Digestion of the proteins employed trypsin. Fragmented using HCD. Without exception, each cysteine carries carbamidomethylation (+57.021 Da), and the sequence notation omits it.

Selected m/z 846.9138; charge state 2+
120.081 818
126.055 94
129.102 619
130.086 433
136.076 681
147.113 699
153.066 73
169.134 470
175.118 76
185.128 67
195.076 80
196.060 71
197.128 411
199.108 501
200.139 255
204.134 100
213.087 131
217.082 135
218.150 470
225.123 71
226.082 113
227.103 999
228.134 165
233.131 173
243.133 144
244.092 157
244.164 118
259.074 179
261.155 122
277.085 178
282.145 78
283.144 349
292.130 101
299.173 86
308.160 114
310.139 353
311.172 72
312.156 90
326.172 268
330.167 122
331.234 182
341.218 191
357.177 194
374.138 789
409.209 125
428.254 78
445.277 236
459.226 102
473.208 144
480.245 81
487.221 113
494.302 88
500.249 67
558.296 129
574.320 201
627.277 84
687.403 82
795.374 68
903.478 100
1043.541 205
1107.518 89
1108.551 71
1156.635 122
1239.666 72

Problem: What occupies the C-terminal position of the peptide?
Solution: K (lysine).

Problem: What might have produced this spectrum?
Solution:
  VPEM[+15.9949]IGM[+15.9949]SELENLAK, very high

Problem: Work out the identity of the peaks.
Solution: int(PEM[+15.9949]) = 374.138 | y1 = 147.113 | y1-H2O = 129.102 | y2 = 218.150 | a2 = 169.134 | y1-NH3 = 130.086 | b2 = 197.128 | b3 = 326.172 | y2-H2O = 200.139 | y4 = 445.277 | y10-CH4SO = 1043.541 | y5 = 574.320 | int(LEN) = 357.177 | y3 = 331.234 | b4 = 473.208 | b4-CH4SO = 409.209 | int(SEL) = 330.167 | b3-H2O = 308.160 | int(PEM[+15.9949]I) = 487.221 | y8 = 903.478 | int(SEL-H2O) = 312.156 | int(NLA) = 299.173 | y6 = 687.403 | y4-NH3 = 428.254

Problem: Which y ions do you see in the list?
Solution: y1, y2, y3, y4, y5, y6 and y8.

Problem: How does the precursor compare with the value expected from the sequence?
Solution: The computed m/z is 846.9128; the error is therefore +1.2 ppm.

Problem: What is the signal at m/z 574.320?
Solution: m/z 574.320 is y5: the last 5 residues (ENLAK), charge 1+.

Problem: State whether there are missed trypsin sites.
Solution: None were missed.